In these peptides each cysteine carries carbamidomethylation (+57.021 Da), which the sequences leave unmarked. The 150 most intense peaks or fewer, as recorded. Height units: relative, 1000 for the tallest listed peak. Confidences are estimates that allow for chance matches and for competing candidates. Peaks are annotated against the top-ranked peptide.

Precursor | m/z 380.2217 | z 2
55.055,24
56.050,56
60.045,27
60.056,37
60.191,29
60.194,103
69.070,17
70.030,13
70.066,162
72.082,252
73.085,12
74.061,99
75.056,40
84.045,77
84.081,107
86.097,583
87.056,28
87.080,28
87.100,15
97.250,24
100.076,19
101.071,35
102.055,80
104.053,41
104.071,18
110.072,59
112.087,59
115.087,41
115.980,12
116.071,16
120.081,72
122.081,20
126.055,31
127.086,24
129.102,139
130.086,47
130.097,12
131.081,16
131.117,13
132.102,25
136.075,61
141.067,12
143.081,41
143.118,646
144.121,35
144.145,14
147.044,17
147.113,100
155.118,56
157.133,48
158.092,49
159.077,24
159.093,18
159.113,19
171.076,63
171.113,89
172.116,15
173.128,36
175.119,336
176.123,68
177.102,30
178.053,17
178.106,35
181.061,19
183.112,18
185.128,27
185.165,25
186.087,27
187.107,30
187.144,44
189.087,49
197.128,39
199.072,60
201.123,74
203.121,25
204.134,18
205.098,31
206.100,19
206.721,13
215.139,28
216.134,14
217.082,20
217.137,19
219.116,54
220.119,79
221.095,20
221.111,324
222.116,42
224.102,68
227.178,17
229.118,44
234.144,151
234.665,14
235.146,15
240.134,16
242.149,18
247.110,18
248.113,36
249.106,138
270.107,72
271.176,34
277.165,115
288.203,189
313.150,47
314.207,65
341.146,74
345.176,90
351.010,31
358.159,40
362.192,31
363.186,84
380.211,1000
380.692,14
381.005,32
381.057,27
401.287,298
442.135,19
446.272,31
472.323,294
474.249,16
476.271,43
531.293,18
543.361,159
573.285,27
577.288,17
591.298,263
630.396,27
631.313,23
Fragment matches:
y1 +R: 175.119
y2 +L: 288.203
y3 +L: 401.287
y4 +A: 472.323
y5 +A: 543.361
y6 +S: 630.396
b2 +ES: 217.082
y1-NH3: 158.092
y2-NH3: 271.176
b2-H2O: 199.072
b3-H2O: 270.107
b4-H2O: 341.146
a1: 102.055
a2: 189.087
immonium S: 60.045
immonium E-H2O: 84.045
immonium L/I: 86.097
immonium R-NH3: 112.087
immonium L/I+i: 87.100
y1+i: 176.123
Call: ESAALLR - very strong, 99%
Mods: none
Theoretical neutral mass: 758.4287 Da
Intensity explained: 28%
Cleavages seen: 6 of 6
Neutral mass: 758.429 Da
Stretches of unproven order: none

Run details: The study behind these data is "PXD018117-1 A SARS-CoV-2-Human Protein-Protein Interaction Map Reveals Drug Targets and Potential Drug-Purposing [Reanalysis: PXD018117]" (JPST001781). The proteins underwent trypsin digestion. The instrument used was Q Exactive Plus.